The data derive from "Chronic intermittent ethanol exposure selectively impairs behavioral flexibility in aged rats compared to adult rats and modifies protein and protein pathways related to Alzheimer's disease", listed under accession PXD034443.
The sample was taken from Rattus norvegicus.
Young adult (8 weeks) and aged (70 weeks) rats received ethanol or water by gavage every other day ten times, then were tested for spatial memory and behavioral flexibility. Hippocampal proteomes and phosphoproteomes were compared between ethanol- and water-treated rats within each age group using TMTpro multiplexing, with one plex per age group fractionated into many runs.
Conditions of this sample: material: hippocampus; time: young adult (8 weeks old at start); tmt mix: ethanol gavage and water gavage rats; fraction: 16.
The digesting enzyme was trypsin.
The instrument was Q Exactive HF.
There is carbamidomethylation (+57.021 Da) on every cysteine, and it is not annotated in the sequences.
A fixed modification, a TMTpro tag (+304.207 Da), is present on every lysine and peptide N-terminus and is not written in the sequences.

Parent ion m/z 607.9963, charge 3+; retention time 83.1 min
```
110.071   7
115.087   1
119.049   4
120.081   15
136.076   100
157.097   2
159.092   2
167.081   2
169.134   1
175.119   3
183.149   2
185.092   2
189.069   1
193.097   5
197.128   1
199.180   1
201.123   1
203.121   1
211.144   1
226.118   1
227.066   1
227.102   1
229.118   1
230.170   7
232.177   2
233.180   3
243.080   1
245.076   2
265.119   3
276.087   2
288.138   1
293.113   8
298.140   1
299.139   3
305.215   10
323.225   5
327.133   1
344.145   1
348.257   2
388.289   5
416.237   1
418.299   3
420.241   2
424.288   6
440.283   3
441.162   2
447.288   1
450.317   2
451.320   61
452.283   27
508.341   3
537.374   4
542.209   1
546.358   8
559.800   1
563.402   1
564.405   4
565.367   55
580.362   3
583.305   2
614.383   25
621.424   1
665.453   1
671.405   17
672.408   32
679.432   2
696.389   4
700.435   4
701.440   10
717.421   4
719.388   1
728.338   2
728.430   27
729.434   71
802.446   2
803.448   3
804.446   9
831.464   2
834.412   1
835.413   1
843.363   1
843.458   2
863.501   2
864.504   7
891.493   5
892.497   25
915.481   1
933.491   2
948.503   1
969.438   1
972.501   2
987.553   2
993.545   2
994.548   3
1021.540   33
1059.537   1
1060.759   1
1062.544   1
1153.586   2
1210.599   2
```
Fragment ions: 136.08 immonium Y; 451.32 y1; 565.37 b2; 728.43 b3; 452.28 b1; 614.38 y2; 671.41 y3; 120.08 immonium F; 305.22 cleaved tag; 293.11 YE internal; 424.29 a1; 891.49 b4; 700.44 a3; 537.37 a2; 265.12 YE-CO internal; 299.14 YY-CO internal; 802.45 y4; 863.50 a4; 327.13 YY internal; 189.07 MG internal
Hits: {"FLYYEMGYK": "99%"}
Modifications: only the fixed ones; Chemical formula: C76[13C]14H130N12[15N]4O21S; Calculated monoisotopic mass: 1820.9668 Da; Precursor mass error: +0.1 ppm; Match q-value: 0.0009; Protein match: Glycerol-3-phosphate dehydrogenase, mitochondrial (Gpd2, P35571); Protein positions: 598-606; Taxon: Rattus norvegicus; Observed mass: 1820.967 Da; Order not shown by the fragments: none